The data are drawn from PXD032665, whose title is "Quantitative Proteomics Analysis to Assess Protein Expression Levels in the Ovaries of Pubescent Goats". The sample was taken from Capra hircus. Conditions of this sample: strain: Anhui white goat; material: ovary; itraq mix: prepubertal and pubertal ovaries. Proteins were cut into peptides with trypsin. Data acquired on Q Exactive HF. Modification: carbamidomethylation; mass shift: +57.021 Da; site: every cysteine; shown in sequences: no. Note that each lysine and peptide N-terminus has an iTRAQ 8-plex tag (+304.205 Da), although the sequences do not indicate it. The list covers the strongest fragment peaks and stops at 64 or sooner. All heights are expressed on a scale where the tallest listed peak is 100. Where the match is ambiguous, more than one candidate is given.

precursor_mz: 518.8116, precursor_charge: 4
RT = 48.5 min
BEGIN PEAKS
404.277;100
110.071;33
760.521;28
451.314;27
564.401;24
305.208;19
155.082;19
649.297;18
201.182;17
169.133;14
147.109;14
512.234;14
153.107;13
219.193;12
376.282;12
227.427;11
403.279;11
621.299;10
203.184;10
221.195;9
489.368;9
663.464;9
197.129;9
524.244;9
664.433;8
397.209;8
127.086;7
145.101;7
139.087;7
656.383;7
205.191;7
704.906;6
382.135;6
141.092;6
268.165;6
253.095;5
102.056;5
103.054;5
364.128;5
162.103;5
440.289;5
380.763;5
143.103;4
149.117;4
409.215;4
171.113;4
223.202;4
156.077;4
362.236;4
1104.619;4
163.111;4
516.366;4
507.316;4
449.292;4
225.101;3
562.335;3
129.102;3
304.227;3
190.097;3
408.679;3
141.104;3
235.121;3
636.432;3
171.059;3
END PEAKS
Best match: VLFPGIEDHPVLK
Confidence in the match: almost certain
Calculated mass: 2071.2291 Da | Error: -5.7 ppm | Explained intensity: 58% | Cleavages seen: 8 of 12 | Residues whose order the peaks leave open: L2-F3, G5-D8
Peak labels:
E immonium 102.056
H immonium 110.071
internal-PG-CO 127.086
internal-PG 155.082
internal-PV-CO 169.133
internal-GI 171.113
internal-PV 197.129
internal-PGI 268.165
a1 376.282
y4^2 380.763
internal-EDH 382.135
internal-PGIE 397.209
b1 404.277
y5^2 449.292
y1 451.314
a2 489.368
internal-PGIED 512.234
y7-H2O^2 562.335
y2 564.401
a3 636.432
y9^2 656.383
y3 663.464
b3 664.433
y10^2 704.906
y4 760.521